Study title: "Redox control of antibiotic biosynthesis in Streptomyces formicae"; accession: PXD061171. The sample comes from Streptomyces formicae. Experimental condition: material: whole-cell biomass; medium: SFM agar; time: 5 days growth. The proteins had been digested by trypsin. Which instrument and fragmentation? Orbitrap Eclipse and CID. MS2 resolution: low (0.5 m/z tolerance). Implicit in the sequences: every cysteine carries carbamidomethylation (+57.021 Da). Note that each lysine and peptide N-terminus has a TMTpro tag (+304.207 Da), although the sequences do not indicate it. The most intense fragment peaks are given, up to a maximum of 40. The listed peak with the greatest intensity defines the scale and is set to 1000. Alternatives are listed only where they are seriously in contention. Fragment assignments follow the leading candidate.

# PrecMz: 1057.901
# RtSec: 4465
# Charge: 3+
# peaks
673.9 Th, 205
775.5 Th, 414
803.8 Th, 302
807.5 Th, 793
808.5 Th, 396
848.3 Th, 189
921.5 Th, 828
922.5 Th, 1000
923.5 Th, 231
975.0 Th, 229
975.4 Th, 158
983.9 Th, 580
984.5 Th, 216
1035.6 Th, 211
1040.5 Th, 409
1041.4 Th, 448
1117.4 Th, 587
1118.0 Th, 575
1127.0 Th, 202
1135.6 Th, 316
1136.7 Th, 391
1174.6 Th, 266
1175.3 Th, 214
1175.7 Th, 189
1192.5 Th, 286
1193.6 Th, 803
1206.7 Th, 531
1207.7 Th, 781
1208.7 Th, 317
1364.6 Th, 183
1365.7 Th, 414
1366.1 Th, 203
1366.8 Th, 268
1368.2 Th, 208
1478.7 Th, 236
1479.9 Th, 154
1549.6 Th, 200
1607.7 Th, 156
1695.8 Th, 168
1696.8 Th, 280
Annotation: y5 = 807.5, y6 = 921.5, y8 = 1135.6, y9 = 1206.7, b9 = 1192.5, b11 = 1364.6, b15++ = 848.3, b18++ = 983.9, y14++ or b14-H2O++ = 803.8, b18-H2O++ or b18-NH3++ = 975.0, y5 iso1 = 808.5
First choice: LTDDAGTTITATTGAN[Deamidated]GVATLNPATSK 25%; LTDDAGTTITATTGANGVATLN[Deamidated]PATSK 20%; another sequence or form 55%
Localization is not certain.
Measured neutral mass: 3170.681 Da